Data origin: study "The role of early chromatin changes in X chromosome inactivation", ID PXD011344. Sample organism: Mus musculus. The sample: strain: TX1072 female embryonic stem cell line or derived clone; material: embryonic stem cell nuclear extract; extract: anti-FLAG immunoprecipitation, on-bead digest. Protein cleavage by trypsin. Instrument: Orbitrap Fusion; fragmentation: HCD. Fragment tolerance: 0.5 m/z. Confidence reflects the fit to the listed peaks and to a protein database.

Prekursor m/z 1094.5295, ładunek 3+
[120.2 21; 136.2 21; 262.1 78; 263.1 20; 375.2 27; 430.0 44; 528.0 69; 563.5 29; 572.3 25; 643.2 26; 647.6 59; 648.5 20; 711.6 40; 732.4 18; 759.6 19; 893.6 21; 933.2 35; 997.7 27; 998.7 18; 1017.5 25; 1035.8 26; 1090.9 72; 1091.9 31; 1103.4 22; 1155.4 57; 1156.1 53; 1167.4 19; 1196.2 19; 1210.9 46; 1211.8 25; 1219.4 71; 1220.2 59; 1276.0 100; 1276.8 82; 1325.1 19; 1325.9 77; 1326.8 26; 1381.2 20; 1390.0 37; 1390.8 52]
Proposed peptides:
  FNLEEVLQEWEAEQDGAPAAPVPTEEARR (0.99)
Monoisotopic mass: 3280.5636 Da
Error: +0.9 ppm
Intensity explained: 53%
Cleavages seen: 15 of 28
Protein: REST corepressor 2 (Rcor2, Q8C796)
Species: Mus musculus
Precursor neutral mass: 3280.567 Da
Ion assignments: immonium F 120.2 | b2 262.1 | b3 375.2 | y7++ 430.0 | y9++ 528.0 | y10++ 563.5 | y5-NH3 643.2 | y12++ 647.6 | y14++ 711.6 | b6 732.4 | y18++ 933.2 | y19++ 997.7 | y20++ 1090.9 | y21++ 1155.4 | y22++ 1219.4 | y23++ 1276.0 | y24++ 1325.1 | y25++ 1390.0